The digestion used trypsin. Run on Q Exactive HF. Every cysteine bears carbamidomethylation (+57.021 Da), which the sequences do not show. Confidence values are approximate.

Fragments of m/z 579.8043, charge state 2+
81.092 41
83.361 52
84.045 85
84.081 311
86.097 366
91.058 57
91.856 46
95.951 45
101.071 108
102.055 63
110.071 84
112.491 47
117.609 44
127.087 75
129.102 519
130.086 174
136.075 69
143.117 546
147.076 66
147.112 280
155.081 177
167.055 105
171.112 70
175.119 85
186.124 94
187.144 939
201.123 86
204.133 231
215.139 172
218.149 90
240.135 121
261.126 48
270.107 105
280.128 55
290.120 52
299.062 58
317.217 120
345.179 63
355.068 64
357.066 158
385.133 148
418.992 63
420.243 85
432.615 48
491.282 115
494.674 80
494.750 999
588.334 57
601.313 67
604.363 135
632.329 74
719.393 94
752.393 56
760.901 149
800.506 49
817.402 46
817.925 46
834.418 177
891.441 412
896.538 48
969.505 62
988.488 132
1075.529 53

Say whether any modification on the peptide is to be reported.
No, none.

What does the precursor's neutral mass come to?
1157.594 Da. Working: subtract the proton mass 1.00728 from the m/z, then multiply by 2.

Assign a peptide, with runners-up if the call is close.
GLPGDDLATTAK, probability 99%

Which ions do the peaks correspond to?
84.081: immonium K-17
86.097: immonium L/I
127.087: internal-PG-28
129.102: y1-18
130.086: y1-17
143.117: a2
147.112: y1
155.081: internal-PG
171.112: b2
201.123: y2-17
218.149: y2
270.107: internal-PGD
385.133: internal-PGDD
420.243: y4
491.282: y5
494.750: y10^2
604.363: y6
719.393: y7
834.418: y8
891.441: y9
988.488: y10

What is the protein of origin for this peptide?
ATP-dependent 6-phosphofructokinase (ASPBRDRAFT_58280, A0A1L9U9F6), residues 481 to 492.

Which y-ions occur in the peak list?
y1, y2, y4, y5, y6, y7, y8, y9 and y10.